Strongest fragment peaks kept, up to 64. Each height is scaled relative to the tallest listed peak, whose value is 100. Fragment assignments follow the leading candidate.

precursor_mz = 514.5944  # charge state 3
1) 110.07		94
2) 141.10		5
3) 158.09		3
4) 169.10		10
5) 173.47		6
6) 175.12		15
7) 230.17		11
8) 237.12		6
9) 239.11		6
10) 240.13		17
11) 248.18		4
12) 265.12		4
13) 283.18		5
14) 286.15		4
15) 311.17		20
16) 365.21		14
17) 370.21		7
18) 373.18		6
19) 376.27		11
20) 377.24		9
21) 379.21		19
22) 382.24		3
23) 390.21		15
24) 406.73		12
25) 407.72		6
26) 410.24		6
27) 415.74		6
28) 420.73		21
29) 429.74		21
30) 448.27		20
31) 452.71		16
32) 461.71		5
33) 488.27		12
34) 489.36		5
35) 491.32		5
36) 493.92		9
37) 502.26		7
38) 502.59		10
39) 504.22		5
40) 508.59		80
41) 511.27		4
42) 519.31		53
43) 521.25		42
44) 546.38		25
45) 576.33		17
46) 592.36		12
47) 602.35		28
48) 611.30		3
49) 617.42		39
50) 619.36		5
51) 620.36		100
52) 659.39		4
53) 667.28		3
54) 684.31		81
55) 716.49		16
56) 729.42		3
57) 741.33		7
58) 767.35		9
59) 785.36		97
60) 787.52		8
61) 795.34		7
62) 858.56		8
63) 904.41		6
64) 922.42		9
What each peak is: {"175.12": "y_1", "390.21": "y_3", "521.25": "y_4", "684.31": "y_5", "785.36": "y_6", "922.42": "y_7", "461.71": "y_7^2+", "377.24": "b_1", "448.27": "b_2", "519.31": "b_3", "620.36": "b_4", "379.21": "b_5^2+", "429.74": "b_6^2+", "511.27": "b_7^2+", "158.09": "y_1-NH3", "286.15": "y_2-NH3", "373.18": "y_3-NH3", "504.22": "y_4-NH3", "667.28": "y_5-NH3", "767.35": "y_6-H2O", "904.41": "y_7-H2O", "452.71": "y_7-H2O^2+", "602.35": "b_4-H2O", "370.21": "b_5-H2O^2+", "420.73": "b_6-H2O^2+", "502.26": "b_7-H2O^2+", "611.30": "b_9-H2O^2+", "491.32": "a_3", "592.36": "a_4", "508.59": "p-H2O^3+", "237.12": "internal TY-CO", "239.11": "internal TH", "265.12": "internal TY", "110.07": "immonium H", "230.17": "whole tag"}
Best hit: (+229.16)-FAATHTYMSQR
Probability: 0.99
PTMs: a TMT 6/10/11-plex tag on the N-terminus
Elemental formula: C65[13C]4H105N18[15N]O19S
Calculated mass: 1540.7659 Da
Precursor error: -3.0 ppm
Bonds covered: 9 of 10
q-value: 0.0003
Residues whose order the peaks leave open: S9-Q10

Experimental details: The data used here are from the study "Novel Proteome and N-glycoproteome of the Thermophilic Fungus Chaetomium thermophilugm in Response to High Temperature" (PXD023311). Organism(s): Thermochaetoides thermophila. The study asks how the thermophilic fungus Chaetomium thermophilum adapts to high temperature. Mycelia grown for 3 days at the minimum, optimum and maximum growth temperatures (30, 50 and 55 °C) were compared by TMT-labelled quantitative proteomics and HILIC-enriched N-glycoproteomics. Sample details: strain: CGMCC 3.17990; material: mycelium; medium: CCM medium; time: 3 days growth; temperature: 30, 50 and 55 °C mixed in one TMT set; fraction: 11. Proteins were cut into peptides with trypsin. Fragmentation by HCD; spectra measured on Q Exactive Plus.